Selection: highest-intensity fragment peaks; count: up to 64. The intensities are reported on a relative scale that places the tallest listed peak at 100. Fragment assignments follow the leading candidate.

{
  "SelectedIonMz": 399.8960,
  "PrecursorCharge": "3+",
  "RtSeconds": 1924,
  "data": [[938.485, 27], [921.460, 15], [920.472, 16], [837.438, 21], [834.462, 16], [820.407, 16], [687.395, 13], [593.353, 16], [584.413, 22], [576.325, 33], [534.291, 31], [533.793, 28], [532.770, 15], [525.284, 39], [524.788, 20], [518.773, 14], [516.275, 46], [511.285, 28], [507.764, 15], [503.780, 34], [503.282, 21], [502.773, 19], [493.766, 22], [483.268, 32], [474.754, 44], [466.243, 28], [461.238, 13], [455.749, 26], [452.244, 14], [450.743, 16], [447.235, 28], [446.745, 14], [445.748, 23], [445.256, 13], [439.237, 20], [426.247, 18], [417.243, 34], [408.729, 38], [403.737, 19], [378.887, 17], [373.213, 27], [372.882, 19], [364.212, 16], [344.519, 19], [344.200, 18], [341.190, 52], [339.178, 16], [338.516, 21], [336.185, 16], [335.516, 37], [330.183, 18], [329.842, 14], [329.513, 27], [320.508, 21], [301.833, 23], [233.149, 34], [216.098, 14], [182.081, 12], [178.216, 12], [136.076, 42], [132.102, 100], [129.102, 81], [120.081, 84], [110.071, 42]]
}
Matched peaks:
| m/z | ion |
|---|---|
| 132.102 | y1 |
| 233.149 | y2 |
| 576.325 | b4 |
| 426.247 | b6^2+ |
| 483.268 | b7^2+ |
| 533.793 | b8^2+ |
| 687.395 | b5-17 |
| 344.200 | b5-17^2+ |
| 834.462 | b6-17 |
| 417.243 | b6-18^2+ |
| 474.754 | b7-17^2+ |
| 524.788 | b8-18^2+ |
| 525.284 | b8-17^2+ |
| 120.081 | immonium F |
| 136.076 | immonium Y |
| 534.291 | b8^2+ 13C |
Match: KYRQKFNTL, probability 99%
Calculated monoisotopic mass: 1196.6666 Da
Precursor error: -0.4 ppm
Intensity explained: 35%
Backbone bonds with an ion: 4 of 8
Protein: Intersectin-2 (ITSN2, Q9NZM3)
Position in protein: 247-255
Protein's organism: Homo sapiens
Precursor neutral mass: 1196.666 Da
Order not fixed by the main ion series: K1-Q4, K5-F6

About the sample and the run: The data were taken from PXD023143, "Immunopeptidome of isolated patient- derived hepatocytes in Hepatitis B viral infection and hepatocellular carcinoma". Species sampled: Homo sapiens. Conditions of this sample: extract: HLA-I bound peptides (immunoprecipitation). Undigested sample; no protease applied. MS2 spectra: HCD, acquired on Orbitrap Fusion Lumos.